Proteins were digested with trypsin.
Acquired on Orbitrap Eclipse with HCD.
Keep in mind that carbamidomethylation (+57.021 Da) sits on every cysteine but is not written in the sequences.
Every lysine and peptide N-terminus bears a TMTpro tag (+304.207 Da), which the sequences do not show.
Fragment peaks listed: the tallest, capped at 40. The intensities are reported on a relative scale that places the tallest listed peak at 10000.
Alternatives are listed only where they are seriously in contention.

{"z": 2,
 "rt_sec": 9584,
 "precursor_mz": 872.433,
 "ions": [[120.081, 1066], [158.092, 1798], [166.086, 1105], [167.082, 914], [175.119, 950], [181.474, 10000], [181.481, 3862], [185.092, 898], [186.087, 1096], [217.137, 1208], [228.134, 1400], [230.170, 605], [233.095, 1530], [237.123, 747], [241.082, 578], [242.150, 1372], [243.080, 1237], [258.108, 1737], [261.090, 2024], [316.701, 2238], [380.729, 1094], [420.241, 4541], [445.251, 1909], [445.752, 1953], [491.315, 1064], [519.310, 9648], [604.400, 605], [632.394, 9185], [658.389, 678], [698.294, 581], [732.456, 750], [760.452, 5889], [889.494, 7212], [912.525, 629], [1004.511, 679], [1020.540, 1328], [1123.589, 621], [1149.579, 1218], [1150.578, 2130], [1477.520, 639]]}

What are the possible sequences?
DVLQEMEMLNAF, probability 99%

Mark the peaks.
120.081: imm(F), 158.092: int. NA-CO, 166.086: y1, 186.087: int. NA, 228.134: int. LN, 233.095: int. EM-CO, 237.123: y2, 242.150: int. LQ, 243.080: int. EM-H2O, 258.108: int. QE, 261.090: int. EM, 420.241: b1, 491.315: a2, 519.310: b2, 604.400: a3, 632.394: b3, 732.456: a4, 760.452: b4, 889.494: b5, 1020.540: b6, 1149.579: b7

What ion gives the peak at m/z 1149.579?
Ion b7 is the peak at m/z 1149.579: the first 7 residues (DVLQEME), charge 1+.

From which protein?
Vesicle-fusing ATPase (NSF, P46459, Homo sapiens), residues 650 to 661 (not unique: other genes encoding it, 1).

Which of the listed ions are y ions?
y1 and y2.